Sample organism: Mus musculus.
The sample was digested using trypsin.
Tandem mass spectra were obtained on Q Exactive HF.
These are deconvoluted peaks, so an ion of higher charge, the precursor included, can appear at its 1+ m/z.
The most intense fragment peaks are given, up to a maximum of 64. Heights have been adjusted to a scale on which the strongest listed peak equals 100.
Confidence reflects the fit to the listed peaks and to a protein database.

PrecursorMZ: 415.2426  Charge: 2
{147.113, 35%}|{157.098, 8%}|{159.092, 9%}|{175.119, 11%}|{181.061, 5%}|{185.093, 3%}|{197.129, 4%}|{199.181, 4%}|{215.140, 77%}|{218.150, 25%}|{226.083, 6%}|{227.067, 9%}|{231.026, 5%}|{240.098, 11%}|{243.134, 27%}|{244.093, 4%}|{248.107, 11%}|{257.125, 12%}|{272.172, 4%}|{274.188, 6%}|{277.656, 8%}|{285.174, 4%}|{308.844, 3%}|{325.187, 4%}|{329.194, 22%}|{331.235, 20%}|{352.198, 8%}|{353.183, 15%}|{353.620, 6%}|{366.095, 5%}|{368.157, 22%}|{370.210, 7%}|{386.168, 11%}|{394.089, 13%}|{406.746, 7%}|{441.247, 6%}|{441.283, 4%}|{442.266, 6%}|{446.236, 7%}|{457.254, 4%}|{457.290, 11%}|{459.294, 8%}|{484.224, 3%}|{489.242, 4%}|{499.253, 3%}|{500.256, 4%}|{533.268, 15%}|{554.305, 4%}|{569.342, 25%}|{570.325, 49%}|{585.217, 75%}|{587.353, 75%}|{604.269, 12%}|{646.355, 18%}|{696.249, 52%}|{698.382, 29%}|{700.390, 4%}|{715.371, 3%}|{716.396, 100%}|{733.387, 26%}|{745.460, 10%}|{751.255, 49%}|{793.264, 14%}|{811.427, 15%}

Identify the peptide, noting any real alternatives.
LEQQLAK
Probability correct: 0.99
Not ruled out: nothing close

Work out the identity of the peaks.
mz,ion
716.396,y6
215.140,a2
587.353,y5
570.325,y5-NH3
147.113,y1
698.382,y6-H2O
243.134,b2
218.150,y2
368.157,int EQQ-H2O
331.235,y3
353.183,b3-H2O
257.125,int QQ
386.168,int EQQ
459.294,y4
370.210,int QQL
442.266,y4-NH3
441.247,int QQLA
441.283,y4-H2O
499.253,b4

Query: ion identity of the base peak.
Ion: y6. m/z: 716.396. Corresponds to the last 6 residues (EQQLAK), charge 1+.

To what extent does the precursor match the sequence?
The theoretical m/z is 415.2425, which gives an error of +0.2 ppm.

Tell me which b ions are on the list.
b2 and b4.